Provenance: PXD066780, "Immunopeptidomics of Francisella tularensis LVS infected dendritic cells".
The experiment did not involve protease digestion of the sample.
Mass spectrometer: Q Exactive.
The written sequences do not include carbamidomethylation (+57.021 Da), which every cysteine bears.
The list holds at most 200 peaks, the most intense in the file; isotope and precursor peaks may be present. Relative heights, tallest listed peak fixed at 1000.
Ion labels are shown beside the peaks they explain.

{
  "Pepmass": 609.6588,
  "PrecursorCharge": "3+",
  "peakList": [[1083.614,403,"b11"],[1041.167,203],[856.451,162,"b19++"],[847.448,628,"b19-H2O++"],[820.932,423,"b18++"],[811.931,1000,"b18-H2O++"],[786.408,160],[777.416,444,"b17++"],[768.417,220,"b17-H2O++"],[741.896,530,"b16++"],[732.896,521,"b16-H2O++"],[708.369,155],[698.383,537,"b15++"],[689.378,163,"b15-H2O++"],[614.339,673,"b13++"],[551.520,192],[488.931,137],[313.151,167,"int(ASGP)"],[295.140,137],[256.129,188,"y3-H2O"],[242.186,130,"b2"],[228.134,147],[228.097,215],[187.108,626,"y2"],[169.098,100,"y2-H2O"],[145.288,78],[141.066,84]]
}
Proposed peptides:
- IKADKADKAAASGPASASAP: 90%
Modified residues: none
Elemental formula: C77H131N23O28
Precursor mass error: +0.6 ppm
Explained intensity: 82%
Bonds covered: 8 of 19
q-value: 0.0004
Source protein: Integral membrane protein 2C (Itm2c, Q91VK4)
Protein positions: 13-32